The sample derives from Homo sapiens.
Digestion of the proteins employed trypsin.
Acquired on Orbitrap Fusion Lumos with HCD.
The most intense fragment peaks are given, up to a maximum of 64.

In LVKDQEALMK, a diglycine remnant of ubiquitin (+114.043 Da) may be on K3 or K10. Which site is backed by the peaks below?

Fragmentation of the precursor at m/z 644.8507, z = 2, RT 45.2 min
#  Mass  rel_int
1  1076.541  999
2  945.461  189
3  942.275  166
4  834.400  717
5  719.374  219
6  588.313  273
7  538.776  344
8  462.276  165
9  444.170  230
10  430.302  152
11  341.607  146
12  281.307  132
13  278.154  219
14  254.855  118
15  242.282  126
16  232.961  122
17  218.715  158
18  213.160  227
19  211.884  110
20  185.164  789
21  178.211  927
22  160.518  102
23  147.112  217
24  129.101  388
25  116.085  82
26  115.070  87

Ion(s) y2 at 278.154, y6 at 719.374 and y7 at 834.400: match for K3, no match for K10. Result: site K3, LVK(+114.04)DQEALMK.

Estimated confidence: near certain
Annotated peaks:
mz,ion
147.11,y1
278.15,y2
462.28,y4
719.37,y6
834.40,y7
1076.54,y8
538.78,y8(2+)
588.31,y9(2+)
213.16,b2
129.10,y1-18
185.16,a2
444.17,DQEA internal